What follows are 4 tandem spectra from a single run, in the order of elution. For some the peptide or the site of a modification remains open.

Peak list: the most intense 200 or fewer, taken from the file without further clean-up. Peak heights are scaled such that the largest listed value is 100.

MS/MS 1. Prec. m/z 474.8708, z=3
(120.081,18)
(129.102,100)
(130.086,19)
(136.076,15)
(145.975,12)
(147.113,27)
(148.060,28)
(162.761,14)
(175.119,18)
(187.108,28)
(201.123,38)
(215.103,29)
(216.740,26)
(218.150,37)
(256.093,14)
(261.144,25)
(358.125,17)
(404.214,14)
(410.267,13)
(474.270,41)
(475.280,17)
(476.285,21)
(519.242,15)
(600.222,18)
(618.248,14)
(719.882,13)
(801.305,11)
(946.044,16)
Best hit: KGDSDNEGTDGEAK
Confidence: probable, 90%
Molecular formula: C54H87N17O28
Share of listed intensity explained: 41%
Peak assignments:
m/z 129.102: y1-H2O
m/z 201.123: y2-NH3
m/z 218.150: y2
m/z 147.113: y1
m/z 130.086: y1-NH3
m/z 600.222: b6-NH3
m/z 519.242: y5
m/z 404.214: y4

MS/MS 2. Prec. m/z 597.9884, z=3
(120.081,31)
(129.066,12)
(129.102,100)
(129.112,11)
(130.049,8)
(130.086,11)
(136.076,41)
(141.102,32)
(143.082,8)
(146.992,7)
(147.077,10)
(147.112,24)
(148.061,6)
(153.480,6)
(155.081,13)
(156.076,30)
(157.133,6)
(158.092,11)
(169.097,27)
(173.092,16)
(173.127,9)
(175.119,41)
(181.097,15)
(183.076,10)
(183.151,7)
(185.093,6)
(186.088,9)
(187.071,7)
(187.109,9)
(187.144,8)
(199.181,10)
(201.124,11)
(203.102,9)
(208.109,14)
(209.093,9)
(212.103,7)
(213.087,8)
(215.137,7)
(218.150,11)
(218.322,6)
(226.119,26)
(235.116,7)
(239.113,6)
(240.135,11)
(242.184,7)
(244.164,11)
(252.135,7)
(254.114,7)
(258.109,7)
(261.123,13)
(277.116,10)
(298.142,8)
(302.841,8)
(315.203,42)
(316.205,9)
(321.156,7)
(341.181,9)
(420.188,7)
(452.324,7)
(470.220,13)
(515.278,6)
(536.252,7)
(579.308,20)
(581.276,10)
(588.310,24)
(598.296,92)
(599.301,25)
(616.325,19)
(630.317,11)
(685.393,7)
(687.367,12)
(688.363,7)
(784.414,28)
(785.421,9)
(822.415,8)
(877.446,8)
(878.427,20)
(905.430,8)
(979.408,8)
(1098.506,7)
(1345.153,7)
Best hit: QPLKEPSDIPATAEPAK
Confidence: uncertain, 50%
Lower-ranked matches: QPLKEPSDLPATAEPAK (uncertain, 50%)
Peak assignments under the best match:
m/z 129.102: y1-H2O
m/z 315.203: y3
m/z 784.414: y8
m/z 226.119: b2
m/z 147.112: y1
m/z 579.308: b5-NH3
m/z 878.427: b8-NH3
m/z 616.325: y6
m/z 208.109: b2-H2O
m/z 470.220: int PATAE
m/z 687.367: y7
m/z 201.124: y2-NH3
m/z 218.150: y2
m/z 130.086: y1-NH3
m/z 341.181: int PATA
m/z 785.421: y8 iso1
m/z 316.205: y3 iso1
m/z 209.093: b2-NH3
m/z 877.446: b8-H2O
m/z 298.142: int AEP
m/z 515.278: y5

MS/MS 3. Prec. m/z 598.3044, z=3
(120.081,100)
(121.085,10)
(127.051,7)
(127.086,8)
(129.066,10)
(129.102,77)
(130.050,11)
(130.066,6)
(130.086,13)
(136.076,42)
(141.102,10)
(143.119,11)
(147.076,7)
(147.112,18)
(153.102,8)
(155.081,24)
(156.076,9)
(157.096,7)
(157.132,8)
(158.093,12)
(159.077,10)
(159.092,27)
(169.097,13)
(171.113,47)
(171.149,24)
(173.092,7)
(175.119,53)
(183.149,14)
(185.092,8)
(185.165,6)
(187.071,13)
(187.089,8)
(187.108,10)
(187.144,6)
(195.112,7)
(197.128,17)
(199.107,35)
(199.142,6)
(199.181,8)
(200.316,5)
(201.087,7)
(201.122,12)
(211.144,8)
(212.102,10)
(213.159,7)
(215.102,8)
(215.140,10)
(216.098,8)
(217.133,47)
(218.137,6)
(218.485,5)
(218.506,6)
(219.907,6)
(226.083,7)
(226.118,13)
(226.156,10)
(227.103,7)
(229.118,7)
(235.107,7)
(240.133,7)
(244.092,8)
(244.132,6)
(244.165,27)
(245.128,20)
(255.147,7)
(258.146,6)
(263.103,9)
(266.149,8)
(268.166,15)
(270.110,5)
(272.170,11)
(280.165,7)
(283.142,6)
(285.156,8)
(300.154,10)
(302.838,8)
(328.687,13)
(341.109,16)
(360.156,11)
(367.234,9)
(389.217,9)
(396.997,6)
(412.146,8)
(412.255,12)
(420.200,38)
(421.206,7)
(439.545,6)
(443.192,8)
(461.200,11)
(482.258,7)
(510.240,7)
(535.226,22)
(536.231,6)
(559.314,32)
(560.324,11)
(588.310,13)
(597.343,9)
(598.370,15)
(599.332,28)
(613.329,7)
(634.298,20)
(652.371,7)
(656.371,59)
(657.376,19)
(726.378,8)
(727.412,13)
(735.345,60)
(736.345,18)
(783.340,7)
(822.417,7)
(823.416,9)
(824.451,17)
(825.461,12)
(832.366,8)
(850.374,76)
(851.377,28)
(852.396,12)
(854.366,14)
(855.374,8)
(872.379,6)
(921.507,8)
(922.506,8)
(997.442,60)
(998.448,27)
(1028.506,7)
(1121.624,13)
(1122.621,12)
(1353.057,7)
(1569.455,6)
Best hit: ENDAWKGAPPAPGLVDR
Confidence: secure, 99%
Molecular formula: C79H121N23O25
Share of listed intensity explained: 23%
Peak assignments:
m/z 656.371: y6
m/z 175.119: y1
m/z 559.314: y5
m/z 159.092: imm. W
m/z 657.376: y6 iso1
m/z 824.451: y8
m/z 341.109: b3-H2O
m/z 268.166: int PGL
m/z 854.366: b8-H2O
m/z 226.118: int GAP
m/z 328.687: y6++
m/z 727.412: y7
m/z 825.461: y8 iso1
m/z 158.093: y1-NH3
m/z 823.416: y16-H2O++
m/z 389.217: y3
m/z 367.234: int PGLV
m/z 216.098: a2
m/z 921.507: y9
m/z 412.146: b4-H2O
m/z 922.506: y9 iso1
m/z 244.092: b2
m/z 855.374: b8-H2O iso1
m/z 266.149: int APP
m/z 195.112: y3++
m/z 226.083: b2-H2O
m/z 280.165: y5++
m/z 482.258: int PGLVD
m/z 783.340: b7-H2O
m/z 872.379: b8

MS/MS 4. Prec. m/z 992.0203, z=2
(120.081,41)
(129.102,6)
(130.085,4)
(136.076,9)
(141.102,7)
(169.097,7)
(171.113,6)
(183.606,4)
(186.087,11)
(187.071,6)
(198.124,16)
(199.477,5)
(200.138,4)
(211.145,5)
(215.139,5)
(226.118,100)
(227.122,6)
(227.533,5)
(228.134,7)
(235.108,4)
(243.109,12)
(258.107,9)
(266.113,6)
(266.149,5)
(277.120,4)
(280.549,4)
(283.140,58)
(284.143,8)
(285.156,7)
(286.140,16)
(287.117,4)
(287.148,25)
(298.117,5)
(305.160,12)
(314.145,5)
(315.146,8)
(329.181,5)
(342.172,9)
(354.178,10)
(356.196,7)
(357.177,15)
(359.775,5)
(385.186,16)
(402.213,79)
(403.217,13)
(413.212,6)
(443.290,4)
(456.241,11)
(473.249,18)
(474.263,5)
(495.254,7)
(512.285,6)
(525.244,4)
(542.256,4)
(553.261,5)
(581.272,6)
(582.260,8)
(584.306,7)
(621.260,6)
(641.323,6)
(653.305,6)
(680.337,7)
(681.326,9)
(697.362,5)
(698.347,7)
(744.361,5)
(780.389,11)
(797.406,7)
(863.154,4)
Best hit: no confident match

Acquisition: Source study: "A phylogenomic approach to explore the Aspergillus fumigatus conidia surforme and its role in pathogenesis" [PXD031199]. Proteins were digested with trypsin. Acquired on Q Exactive HF.